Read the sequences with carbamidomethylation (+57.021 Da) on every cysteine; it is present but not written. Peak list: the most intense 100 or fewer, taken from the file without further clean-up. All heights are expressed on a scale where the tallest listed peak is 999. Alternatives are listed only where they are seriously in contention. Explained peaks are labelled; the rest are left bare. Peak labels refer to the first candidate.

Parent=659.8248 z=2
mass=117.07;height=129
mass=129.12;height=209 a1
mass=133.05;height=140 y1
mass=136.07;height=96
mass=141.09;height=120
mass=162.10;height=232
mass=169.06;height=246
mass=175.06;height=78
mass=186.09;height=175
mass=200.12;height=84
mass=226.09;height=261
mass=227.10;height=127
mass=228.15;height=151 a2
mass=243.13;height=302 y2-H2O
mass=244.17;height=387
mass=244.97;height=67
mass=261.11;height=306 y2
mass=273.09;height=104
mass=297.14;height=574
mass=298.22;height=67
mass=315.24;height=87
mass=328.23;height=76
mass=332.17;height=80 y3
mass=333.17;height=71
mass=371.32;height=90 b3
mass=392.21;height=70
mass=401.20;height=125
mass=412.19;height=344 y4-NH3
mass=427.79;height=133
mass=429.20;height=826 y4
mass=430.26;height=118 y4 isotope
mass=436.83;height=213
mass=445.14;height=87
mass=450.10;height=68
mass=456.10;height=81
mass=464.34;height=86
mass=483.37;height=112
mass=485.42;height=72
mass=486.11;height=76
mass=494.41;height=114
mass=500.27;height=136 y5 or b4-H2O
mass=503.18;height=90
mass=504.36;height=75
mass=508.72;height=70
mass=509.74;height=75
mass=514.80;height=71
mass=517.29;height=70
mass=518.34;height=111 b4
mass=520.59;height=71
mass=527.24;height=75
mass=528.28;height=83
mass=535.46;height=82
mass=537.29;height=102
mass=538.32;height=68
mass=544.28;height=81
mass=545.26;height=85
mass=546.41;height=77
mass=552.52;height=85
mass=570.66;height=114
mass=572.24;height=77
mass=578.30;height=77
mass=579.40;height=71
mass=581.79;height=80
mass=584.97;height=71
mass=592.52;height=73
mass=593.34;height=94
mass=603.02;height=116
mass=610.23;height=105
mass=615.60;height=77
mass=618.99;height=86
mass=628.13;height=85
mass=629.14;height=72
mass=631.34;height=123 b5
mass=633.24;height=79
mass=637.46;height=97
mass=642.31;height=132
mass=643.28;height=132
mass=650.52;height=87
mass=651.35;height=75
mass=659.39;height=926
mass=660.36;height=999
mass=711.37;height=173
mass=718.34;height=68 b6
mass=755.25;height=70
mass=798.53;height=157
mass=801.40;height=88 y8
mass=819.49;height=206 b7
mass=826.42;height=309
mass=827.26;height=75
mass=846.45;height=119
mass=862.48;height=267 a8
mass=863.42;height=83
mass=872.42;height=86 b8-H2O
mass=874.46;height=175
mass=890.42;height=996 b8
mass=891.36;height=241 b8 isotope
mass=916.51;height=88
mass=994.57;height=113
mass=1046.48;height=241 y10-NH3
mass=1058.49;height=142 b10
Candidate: RVDM(ox)LSTAPAQN (99%)
Chemical formula: C53H91N17O20S; Precursor mass error: +0.3 ppm; Share of listed intensity explained: 33%; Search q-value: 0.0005

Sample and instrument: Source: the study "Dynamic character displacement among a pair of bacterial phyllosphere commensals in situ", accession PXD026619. Organisms in this study: Rhizobium sp. Leaf68 and Sphingomonas sp. Leaf257. Cleavage enzyme: trypsin. Which instrument and fragmentation? Orbitrap Fusion and HCD. Low-resolution MS/MS; allow 0.5 m/z on fragment masses.